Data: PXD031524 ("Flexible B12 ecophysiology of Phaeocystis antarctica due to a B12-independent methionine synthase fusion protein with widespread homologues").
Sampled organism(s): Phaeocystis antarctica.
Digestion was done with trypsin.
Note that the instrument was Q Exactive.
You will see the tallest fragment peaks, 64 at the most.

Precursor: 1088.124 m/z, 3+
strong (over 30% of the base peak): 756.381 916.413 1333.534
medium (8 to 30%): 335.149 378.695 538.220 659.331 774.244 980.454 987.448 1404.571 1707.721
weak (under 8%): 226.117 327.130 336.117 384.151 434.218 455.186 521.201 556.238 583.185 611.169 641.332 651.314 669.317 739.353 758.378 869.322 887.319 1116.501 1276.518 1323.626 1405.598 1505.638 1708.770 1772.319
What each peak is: 335.149 is y_2 +C(cam)R, 434.218 is y_3 +V, 659.331 is y_6 +PGA, 756.381 is y_7 +P, 378.695 is y_7²⁺, 916.413 is y_8 +C(cam), 987.448 is y_9 +A, 1116.501 is y_10 +E, 1276.518 is y_11 +C(cam), 1333.534 is y_12 +G, 1404.571 is y_13 +A, 1505.638 is y_14 +T, 1707.721 is y_16 +TT, 611.169 is b_5, 774.244 is b_6 +Y, 887.319 is b_7 +L, 739.353 is y_7-NH3, 869.322 is b_7-H2O, 583.185 is a_5, 226.117 is internal PGA, 327.130 is internal PND, 336.117 is internal DGY, 455.186 is internal PNDQ, 556.238 is internal PNDQT, 669.317 is internal PNDQTI
Peptide: C(cam)DDGYYLPNDQTITTTAGC(cam)EAC(cam)PPGAVC(cam)R
Assignment confidence: 99%
Runners-up: n/a
Mods: carbamidomethylation on C1, carbamidomethylation on C19, carbamidomethylation on C22 and carbamidomethylation on C28
Theoretical neutral mass: 3261.3471 Da
Cleavages seen: 15 of 28
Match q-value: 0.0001
From protein: Uncharacterized protein (PANT1444_LOCUS9511, A0A7S0EJA9)
Position in protein: 66-94